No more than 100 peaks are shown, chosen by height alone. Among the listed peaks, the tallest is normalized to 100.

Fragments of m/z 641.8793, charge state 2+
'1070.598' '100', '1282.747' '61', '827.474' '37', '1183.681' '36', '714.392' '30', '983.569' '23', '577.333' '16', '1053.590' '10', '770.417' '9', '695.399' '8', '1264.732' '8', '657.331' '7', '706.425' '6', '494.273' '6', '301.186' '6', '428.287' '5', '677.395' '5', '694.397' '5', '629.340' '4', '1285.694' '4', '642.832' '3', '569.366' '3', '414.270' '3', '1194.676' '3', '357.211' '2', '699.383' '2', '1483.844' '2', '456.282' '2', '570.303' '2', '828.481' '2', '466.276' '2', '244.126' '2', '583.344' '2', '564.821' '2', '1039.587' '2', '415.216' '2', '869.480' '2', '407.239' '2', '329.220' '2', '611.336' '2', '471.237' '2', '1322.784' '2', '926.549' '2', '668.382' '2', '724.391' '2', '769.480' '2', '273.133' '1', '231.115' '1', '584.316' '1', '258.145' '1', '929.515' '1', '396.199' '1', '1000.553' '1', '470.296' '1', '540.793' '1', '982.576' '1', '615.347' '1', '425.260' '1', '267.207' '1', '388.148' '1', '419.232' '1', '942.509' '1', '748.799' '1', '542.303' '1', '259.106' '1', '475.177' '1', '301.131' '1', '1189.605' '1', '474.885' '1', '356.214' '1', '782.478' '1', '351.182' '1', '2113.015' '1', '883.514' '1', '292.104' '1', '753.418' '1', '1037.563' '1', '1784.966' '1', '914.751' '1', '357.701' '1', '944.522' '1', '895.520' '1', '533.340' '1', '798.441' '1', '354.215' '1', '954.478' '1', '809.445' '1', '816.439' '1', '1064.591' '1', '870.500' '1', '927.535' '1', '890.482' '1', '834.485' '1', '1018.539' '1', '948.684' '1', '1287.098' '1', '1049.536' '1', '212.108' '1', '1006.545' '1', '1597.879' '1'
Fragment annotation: 301.19 (y3 +GPK) | 414.27 (y4 +L) | 577.33 (y5 +Y) | 714.39 (y6 +H) | 357.70 (y6^2) | 827.47 (y7 +L) | 926.55 (y8 +V) | 983.57 (y9 +G) | 1070.60 (y10 +S) | 1183.68 (y11 +L) | 357.21 (b4) | 456.28 (b5 +V) | 569.37 (b6 +L) | 706.43 (b7 +H) | 869.48 (b8 +Y) | 982.58 (b9 +L) | 1039.59 (b10 +G) | 583.34 (y11-H2O^2) | 329.22 (a4) | 428.29 (a5) | 1282.75 (prec) | 258.15 (LSG internal) | 273.13 (HY-CO internal) | 301.13 (HY internal) | 407.24 (GVLH internal) | 471.24 (HYLG internal) | 828.48 (y7 isotope)
Best candidate: VLSGVLHYLGPK, 0.99
Molecular formula: C61H99N15O15; Precursor mass error: -0.4 ppm; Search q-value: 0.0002; Source protein: Gem (Nuclear organelle) associated protein 4 (Gemin4, Q6P6L6); Residues: 498-509; Observed mass: 1281.744 Da

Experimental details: Taxon: Mus musculus. Experimental condition: treatment: proximity-dependent biotinylation of Lima1 interactors; extract: anti-biotin antibody enrichment of biotinylated peptides. The digestion used trypsin. Tandem mass spectra were obtained on timsTOF Pro. Where isotope peaks gave a fragment's charge, it was converted to its singly charged m/z.